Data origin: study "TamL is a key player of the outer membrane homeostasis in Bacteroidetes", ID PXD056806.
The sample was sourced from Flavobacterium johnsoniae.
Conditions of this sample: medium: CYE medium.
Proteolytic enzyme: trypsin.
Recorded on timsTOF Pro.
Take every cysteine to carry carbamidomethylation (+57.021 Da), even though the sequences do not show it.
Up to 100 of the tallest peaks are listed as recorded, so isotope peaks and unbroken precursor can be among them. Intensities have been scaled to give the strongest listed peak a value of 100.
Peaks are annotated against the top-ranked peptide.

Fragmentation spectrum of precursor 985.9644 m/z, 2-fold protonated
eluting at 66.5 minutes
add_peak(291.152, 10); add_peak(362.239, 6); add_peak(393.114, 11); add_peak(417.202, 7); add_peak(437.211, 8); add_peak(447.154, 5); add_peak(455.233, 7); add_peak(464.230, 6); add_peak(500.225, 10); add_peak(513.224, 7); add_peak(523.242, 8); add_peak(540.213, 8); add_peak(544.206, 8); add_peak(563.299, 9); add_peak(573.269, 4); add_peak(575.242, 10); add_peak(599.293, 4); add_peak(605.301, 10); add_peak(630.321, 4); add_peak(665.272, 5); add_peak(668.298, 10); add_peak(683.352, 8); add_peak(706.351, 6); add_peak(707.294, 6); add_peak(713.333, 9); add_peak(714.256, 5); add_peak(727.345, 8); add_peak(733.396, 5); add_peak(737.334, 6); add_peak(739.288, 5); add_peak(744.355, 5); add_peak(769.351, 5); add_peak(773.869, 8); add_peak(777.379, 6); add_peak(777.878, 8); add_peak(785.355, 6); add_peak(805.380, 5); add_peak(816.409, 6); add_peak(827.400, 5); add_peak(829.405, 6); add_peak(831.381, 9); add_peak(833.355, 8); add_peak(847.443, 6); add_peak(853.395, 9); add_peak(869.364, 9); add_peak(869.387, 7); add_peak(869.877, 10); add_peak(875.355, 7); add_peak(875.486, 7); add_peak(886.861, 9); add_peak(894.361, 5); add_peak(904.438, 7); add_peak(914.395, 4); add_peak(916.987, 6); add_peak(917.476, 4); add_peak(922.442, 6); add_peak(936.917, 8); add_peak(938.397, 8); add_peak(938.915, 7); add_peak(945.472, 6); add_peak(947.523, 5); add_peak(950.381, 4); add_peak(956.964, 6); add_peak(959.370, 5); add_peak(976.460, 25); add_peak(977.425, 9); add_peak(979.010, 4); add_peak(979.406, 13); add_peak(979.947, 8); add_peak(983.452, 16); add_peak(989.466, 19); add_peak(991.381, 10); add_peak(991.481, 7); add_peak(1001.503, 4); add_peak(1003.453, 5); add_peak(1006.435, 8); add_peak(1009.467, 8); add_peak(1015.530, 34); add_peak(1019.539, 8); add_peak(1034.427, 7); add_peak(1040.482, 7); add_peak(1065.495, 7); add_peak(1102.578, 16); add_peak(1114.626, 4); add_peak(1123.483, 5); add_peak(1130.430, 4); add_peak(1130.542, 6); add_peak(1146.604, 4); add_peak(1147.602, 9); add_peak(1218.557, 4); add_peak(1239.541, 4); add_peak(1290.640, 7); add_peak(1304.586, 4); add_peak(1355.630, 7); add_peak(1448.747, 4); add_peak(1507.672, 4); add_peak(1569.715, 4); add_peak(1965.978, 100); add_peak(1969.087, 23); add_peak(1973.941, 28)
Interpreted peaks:
mz,ion
464.230,y(4)+
563.299,y(5)+ +V
733.396,y(7)+ +GL
847.443,y(8)+ +N
1015.530,y(10)+ +PA
1102.578,y(11)+ +S
727.345,y(14)++ +M(+15.99)GF
777.878,y(15)++ +T
417.202,b(4)+
665.272,b(6)+ +TM(+15.99)
869.364,b(8)+ +GF
769.351,y(15)-NH3++
500.225,b(5)-H2O+
938.397,b(9)-H2O+
Sequence: SIDTTM(+15.99)GFSPANGLVMGTR (confidence 0.90)
Mods: oxidation on M6 | Elemental formula: C82H135N23O29S2 | Precursor error: -4.8 ppm | Explained intensity: 16% | From protein: Acetate kinase (ackA, A5FE24) | Taxon: Flavobacterium johnsoniae | Order taken from the database: S1-T4, G7-F8, P10-A11, G13-L14, M16-R19